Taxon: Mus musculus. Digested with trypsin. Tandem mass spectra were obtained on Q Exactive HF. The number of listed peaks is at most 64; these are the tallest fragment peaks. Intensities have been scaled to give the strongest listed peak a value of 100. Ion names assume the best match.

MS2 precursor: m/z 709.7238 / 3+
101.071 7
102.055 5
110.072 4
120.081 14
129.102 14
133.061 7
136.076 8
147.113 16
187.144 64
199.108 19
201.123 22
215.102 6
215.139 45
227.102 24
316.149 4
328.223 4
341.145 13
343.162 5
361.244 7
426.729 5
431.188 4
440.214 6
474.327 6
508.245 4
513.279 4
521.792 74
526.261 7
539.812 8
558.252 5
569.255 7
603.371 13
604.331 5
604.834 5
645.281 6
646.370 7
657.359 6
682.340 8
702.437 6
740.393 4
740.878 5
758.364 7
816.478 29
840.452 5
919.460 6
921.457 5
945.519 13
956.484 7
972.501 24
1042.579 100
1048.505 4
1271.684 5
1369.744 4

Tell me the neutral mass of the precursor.
2126.150 Da, i.e. (m/z − 1.00728) × 3.

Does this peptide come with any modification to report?
None to report.

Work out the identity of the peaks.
{"147.113": "y1 +K", "361.244": "y3 +TL", "474.327": "y4 +I", "603.371": "y5 +E", "702.437": "y6 +V", "816.478": "y7 +N", "945.519": "y8 +E", "1042.579": "y9 +P", "521.792": "y9 2+", "1369.744": "y12 +VDI", "215.139": "b2 +TI", "328.223": "b3 +L", "657.359": "b6 +SNQ", "972.501": "b9 +TVD", "129.102": "y1-H2O", "513.279": "y9-NH3 2+", "740.393": "b7-H2O", "840.452": "b8-NH3", "187.144": "a2", "199.108": "int. PE-CO", "201.123": "int. LS", "215.102": "int. VD", "227.102": "int. PE", "316.149": "int. TVD", "341.145": "int. PEN", "343.162": "int. ENV", "431.188": "int. SNQT", "440.214": "int. PENV", "569.255": "int. PENVE", "682.340": "int. PENVEI", "101.071": "imm. Q", "102.055": "imm. E"}

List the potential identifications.
#1 TILSNQTVDIPENVEITLK (0.99)